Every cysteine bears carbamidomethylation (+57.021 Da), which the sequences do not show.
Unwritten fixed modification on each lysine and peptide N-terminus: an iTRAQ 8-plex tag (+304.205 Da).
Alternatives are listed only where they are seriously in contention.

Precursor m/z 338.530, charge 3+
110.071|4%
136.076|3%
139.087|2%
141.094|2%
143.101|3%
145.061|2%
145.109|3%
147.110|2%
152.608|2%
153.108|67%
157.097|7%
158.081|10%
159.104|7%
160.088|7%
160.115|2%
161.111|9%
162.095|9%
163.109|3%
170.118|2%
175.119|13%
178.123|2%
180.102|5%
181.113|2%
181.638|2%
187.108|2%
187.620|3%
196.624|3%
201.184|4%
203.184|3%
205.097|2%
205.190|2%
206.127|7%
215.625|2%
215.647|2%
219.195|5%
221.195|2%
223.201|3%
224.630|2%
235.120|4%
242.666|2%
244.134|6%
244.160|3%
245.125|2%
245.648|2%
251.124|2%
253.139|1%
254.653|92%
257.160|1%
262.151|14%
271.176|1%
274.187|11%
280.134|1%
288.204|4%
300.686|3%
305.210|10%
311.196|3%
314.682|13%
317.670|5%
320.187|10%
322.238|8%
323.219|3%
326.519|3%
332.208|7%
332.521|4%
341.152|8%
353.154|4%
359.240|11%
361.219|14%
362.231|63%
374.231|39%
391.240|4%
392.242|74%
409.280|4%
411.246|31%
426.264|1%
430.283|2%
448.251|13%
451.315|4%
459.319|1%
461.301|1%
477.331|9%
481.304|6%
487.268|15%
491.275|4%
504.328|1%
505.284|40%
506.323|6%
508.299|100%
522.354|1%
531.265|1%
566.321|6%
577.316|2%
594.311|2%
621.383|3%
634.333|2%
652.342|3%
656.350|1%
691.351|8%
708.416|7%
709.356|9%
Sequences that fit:
* GFGSVSR (90%)
PTMs: only the fixed ones; Formula: C37[13C]7H72N13[15N]O13; Theoretical neutral mass: 1012.5608 Da; Intensity explained: 20%; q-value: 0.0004; From protein: Uncharacterized protein (PHATRDRAFT_47134, B7G2L2); Location: 594-600; Observed mass: 1012.568 Da; Residues whose order the peaks leave open: none
Peak labels: 362.231 -> b1; 487.268 -> y5-H2O; 361.219 -> y3; 262.151 -> y2; 175.119 -> y1; 448.251 -> y4; 305.210 -> whole tag; 566.321 -> b3; 481.304 -> a2; 244.134 -> y5-H2O²⁺; 317.670 -> y6-H2O²⁺; 332.521 -> parent-H2O³⁺; 652.342 -> y6; 224.630 -> y4²⁺; 634.333 -> y6-H2O; 215.625 -> y4-H2O²⁺; 181.113 -> y3²⁺; 245.125 -> y2-NH3; 253.139 -> y5²⁺

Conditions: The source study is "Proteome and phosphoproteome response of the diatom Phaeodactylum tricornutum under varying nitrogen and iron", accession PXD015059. Organism(s): Phaeodactylum tricornutum. Sample conditions: material: cells. Cleavage enzyme: trypsin. The measurements were made on LTQ Orbitrap Velos.